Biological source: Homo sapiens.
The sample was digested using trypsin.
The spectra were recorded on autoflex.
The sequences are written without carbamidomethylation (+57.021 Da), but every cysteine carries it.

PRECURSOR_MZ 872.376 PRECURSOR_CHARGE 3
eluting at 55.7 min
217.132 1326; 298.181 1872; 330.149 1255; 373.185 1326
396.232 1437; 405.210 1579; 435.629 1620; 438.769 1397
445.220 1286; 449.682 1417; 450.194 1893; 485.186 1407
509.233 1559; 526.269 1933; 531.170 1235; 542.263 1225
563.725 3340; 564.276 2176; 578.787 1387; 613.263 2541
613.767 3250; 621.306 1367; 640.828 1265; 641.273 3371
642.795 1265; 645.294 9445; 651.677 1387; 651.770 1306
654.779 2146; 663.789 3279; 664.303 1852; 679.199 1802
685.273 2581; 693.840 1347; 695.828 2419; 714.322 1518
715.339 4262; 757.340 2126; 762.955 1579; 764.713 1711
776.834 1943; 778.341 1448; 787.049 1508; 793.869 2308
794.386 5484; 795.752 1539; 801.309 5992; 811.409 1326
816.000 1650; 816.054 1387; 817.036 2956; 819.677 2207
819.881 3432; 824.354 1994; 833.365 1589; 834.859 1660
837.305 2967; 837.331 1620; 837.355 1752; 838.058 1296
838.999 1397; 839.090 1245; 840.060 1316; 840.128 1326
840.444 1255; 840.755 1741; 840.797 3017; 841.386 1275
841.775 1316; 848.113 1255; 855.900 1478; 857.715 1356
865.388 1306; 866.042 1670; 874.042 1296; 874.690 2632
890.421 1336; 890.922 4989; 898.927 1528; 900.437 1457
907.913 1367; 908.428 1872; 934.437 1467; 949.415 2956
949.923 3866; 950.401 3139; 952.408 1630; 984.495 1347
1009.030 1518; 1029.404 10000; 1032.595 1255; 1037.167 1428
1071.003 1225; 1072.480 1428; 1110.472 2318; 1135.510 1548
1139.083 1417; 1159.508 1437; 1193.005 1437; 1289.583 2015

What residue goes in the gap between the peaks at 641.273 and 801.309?
The observed gap, 160.036, agrees with the residue mass of cysteine (C) with carbamidomethylation, 160.031.

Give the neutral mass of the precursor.
The calculation (m/z − 1.00728) × 3 returns 2614.106 Da.

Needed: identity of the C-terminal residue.
R = arginine.

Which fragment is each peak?
837.331 y7, 950.401 y8, 1289.583 y11, 645.294 y11^2+, 695.828 y12^2+, 793.869 y14^2+, 907.913 y16^2+, 641.273 b5, 801.309 b6, 449.682 b7^2+, 1029.404 b8, 563.725 b9^2+, 613.263 b10^2+, 663.789 b11^2+, 776.834 b13^2+, 833.365 b14^2+, 898.927 y16-H2O^2+, 1193.005 y20-NH3^2+, 396.232 b4-H3PO4, 564.276 b10-H3PO4^2+, 654.779 b11-H2O^2+, 526.269 internal-PMPVT, 613.767 b10^2+ 13C

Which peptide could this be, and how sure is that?
RGS[+79.9663]LFCPMPVTPEILSDSEEDR (confidence 0.99)

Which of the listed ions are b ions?
b5, b6, b7, b8, b9, b10, b11, b13 and b14.

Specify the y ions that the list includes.
y7, y8, y11, y12, y14 and y16.

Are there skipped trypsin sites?
1, after R1.